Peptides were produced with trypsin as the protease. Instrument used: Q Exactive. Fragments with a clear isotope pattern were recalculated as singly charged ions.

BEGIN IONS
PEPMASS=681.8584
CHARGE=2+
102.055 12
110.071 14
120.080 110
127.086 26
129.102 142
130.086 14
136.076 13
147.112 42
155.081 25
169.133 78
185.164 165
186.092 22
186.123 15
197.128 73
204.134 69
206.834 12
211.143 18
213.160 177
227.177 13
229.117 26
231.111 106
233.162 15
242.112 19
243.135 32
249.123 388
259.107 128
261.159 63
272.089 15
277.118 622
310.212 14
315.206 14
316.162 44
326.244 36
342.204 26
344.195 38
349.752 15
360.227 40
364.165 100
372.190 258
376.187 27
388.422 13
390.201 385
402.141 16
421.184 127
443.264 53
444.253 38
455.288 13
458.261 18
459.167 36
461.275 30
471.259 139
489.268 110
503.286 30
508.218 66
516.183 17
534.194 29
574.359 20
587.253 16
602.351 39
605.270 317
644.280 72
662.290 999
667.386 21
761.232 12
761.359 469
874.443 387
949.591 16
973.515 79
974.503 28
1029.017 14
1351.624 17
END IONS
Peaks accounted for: 102.055 a1, 120.080 F immonium, 127.086 internal-GP-CO, 129.102 y1-H2O, 130.086 y1-NH3, 147.112 y1, 155.081 internal-GP, 185.164 internal-LV-CO, 186.123 y2-H2O, 204.134 y2, 213.160 internal-LV, 242.112 internal-GPS, 249.123 a2, 259.107 b2-H2O, 261.159 internal-FL, 277.118 b2, 326.244 internal-LVL, 360.227 internal-FLV, 364.165 y3, 372.190 b3-H2O, 390.201 b3, 402.141 internal-PSGC(cam), 421.184 y4, 459.167 internal-PSGC(cam)G, 461.275 a4, 471.259 b4-H2O, 489.268 b4, 508.218 y5, 574.359 a5, 602.351 b5, 605.270 y6, 644.280 y7-H2O, 662.290 y7, 761.359 y8, 874.443 y9, 973.515 y10
ID: EFLVLVGPSGC(cam)GK (confidence 99%)
Modifications: carbamidomethylation on C11 | Error: +0.7 ppm | Intensity explained: 86% | Cleavages seen: 11 of 12 | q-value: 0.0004 | Neutral mass: 1361.702 Da